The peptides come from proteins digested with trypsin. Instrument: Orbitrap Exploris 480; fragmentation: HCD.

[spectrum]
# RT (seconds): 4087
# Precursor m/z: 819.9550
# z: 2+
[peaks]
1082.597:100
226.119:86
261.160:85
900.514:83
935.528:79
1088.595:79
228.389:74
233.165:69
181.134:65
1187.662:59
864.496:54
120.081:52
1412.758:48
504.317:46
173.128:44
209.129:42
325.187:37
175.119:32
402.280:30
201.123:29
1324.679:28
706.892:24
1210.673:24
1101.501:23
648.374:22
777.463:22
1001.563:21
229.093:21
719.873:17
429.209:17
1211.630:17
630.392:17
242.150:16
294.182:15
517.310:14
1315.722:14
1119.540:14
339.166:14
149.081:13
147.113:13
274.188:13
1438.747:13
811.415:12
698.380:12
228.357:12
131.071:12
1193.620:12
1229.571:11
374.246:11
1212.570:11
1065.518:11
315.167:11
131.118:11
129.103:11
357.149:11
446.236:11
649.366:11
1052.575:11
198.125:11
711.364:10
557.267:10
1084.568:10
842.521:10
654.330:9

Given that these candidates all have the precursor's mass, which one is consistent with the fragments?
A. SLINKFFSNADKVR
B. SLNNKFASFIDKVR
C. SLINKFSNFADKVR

SLNNKFASFIDKVR, listed as B.

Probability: 99%
Annotation:
- 175.119: y(1) +R
- 274.188: y(2) +V
- 402.280: y(3) +K
- 517.310: y(4) +D
- 630.392: y(5) +I
- 777.463: y(6) +F
- 864.496: y(7) +S
- 935.528: y(8) +A
- 1082.597: y(9) +F
- 201.123: b(2) +SL
- 315.167: b(3) +N
- 429.209: b(4) +N
- 173.128: a(2)
- 120.081: imm(F)